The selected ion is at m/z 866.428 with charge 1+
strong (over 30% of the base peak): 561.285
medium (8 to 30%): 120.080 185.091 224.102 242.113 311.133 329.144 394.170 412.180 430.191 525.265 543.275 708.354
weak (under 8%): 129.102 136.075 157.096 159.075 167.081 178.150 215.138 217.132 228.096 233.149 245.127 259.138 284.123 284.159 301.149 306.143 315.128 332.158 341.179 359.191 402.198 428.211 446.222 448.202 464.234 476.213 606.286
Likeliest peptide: SAFPSGSTL - 0.99
Mods: none
Monoisotopic mass: 865.4181 Da
Backbone bonds with an ion: 4 of 8
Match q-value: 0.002
Residues the ladder does not order: S1-A2, S5-S7, T8-L9
Fragment annotation: 120.080 [Imm-F] | 157.096 [internal PS-28] | 159.075 [b2] | 167.081 [internal PS-18] | 185.091 [internal PS] | 215.138 [y2-18] | 217.132 [internal FP-28] | 224.102 [internal PSG-18] | 233.149 [y2] | 242.113 [internal PSG] | 245.127 [internal FP] | 306.143 [b3] | 329.144 [internal PSGS] | 332.158 [internal FPS] | 359.191 [y4-18] | 430.191 [internal PSGST] | 446.222 [y5-18] | 464.234 [y5] | 543.275 [y6-18] | 561.285 [y6] | 708.354 [y7]

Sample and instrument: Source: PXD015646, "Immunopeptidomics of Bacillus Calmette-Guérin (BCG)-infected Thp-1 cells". Conditions of this sample: organism: Homo sapiens infected with Mycobacterium bovis BCG; strain: THP-1; material: macrophage-like cells (PMA-differentiated); treatment: infection with BCG-GFP; extract: HLA class I-bound peptides (W6/32 immunoprecipitation); fraction: pooled odd HPLC fractions. The peptides were not produced by a protease digestion step. Instrument | Orbitrap Fusion Lumos.